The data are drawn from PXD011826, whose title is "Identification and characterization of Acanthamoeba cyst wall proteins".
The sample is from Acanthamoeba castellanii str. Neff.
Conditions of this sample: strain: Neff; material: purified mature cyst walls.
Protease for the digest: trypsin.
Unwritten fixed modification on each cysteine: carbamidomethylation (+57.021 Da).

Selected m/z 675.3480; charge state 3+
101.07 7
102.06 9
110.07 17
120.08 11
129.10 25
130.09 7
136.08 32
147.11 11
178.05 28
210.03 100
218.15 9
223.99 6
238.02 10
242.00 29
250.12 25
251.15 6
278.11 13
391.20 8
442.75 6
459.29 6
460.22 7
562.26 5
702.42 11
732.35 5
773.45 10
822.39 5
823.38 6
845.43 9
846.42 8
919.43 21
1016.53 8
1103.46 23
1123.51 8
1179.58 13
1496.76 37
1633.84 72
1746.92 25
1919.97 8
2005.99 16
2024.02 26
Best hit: NYLHFGLYDQADKLQAK (almost certain, 99%)
Mods: none
Molecular formula: C93H138N24O27
Error: +2.9 ppm
Cleavages seen: 12 of 16
Source protein: Proteasome (Prosome, macropain) 26S subunit, non ATPase, 32, putative (ACA1_369190, L8GZ19)
Position in protein: 213-229
Matched peaks:
  147.11 y(1)
  218.15 y(2)
  459.29 y(4)
  702.42 y(6)
  773.45 y(7)
  1016.53 y(9)
  1496.76 y(13)
  1633.84 y(14)
  1746.92 y(15)
  278.11 b(2)
  391.20 b(3)
  732.35 b(6)
  845.43 b(7)
  1123.51 b(9)
  562.26 b(9)++
  129.10 y(1)-H2O
  130.09 y(1)-NH3
  442.75 y(8)-NH3++
  250.12 a(2)
  2024.02 precursor
  251.15 int. LH
  101.07 imm. Q
  110.07 imm. H
  120.08 imm. F
  136.08 imm. Y